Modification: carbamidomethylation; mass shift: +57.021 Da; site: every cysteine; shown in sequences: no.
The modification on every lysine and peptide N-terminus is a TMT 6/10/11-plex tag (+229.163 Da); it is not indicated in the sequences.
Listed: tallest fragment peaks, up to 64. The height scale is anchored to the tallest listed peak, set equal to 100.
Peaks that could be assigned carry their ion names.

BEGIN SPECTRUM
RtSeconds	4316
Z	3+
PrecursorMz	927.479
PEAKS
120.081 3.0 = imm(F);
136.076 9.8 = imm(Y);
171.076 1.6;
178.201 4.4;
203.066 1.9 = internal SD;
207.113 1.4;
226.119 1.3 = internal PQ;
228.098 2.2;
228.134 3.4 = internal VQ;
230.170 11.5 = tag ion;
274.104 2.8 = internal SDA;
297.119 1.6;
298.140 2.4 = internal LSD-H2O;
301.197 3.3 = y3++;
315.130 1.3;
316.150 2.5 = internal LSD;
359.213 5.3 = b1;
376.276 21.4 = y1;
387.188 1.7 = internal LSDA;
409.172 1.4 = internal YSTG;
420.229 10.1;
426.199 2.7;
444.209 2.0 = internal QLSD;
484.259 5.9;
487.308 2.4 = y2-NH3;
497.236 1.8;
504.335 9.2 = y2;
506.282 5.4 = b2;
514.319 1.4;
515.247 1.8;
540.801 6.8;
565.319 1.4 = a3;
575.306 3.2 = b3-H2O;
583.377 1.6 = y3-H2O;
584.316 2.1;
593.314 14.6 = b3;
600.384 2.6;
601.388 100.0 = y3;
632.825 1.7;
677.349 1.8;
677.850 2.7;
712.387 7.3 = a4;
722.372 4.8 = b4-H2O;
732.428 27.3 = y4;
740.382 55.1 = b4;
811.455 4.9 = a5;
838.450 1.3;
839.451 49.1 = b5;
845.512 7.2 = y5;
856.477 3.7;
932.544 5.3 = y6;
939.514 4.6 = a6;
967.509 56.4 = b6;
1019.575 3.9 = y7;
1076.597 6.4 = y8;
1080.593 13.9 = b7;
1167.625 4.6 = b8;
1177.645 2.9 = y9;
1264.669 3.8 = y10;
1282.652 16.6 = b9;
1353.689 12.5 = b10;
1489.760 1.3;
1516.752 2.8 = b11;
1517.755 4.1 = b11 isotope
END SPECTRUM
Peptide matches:
  EFSFVQLSDAYSTGSSLMPQK, 99%
Molecular formula: C119[13C]8H196N26[15N]2O39S
Matched intensity: 89%
Backbone bonds with an ion: 20 of 20
Source protein: Argininosuccinate lyase (Asl, Q91YI0)
Residues: 267-287
Protein's organism: Mus musculus
Measured neutral mass: 2779.415 Da

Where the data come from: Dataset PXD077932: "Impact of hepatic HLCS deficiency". Organism(s): Mus musculus. Sample details: run type: fraction series; material: liver; genotype: Hlcs floxed; time: 24 h fasted; tmt mix: eGFP-injected control and iCre-injected Hlcs liver knockout; fraction: 10. The digestion used trypsin. Precursors were fragmented using HCD; instrument: Orbitrap Fusion Lumos.